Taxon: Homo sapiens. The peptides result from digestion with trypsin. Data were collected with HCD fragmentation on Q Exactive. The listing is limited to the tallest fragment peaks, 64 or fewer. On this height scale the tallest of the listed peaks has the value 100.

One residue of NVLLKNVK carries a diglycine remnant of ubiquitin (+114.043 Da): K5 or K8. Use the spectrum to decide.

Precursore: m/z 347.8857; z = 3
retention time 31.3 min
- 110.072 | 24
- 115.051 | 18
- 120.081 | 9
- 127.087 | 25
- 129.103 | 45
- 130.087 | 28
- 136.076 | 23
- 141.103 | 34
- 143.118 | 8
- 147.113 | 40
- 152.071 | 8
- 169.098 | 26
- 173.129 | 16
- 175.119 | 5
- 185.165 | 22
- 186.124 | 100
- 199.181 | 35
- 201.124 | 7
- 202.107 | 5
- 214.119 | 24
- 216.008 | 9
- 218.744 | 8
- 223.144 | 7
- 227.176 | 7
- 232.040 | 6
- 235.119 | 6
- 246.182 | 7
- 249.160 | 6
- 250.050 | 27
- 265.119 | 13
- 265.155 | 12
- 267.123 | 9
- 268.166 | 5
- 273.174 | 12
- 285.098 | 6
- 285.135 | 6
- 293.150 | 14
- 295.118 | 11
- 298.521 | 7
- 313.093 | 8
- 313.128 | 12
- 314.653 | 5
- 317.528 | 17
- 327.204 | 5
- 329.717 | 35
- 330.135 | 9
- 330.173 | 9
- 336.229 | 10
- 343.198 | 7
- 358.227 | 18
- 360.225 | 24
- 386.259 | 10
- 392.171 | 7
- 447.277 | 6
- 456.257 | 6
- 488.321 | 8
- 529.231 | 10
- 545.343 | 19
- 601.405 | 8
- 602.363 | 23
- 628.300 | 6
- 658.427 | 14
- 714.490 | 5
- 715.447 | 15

The peptide is NVLLK[GG]NVK, with the modification on K5. Agreement with y1 at 147.113 and y2 at 246.182 is found for K5 but not for K8.

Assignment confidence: 99%
Annotation: 147.113: y1, 246.182: y2, 360.225: y3, 602.363: y4, 715.447: y5, 358.227: y5^2, 214.119: b2, 327.204: b3, 129.103: y1-H2O, 130.087: y1-NH3, 343.198: y3-NH3, 186.124: a2, 456.257: int(K[GG]NV)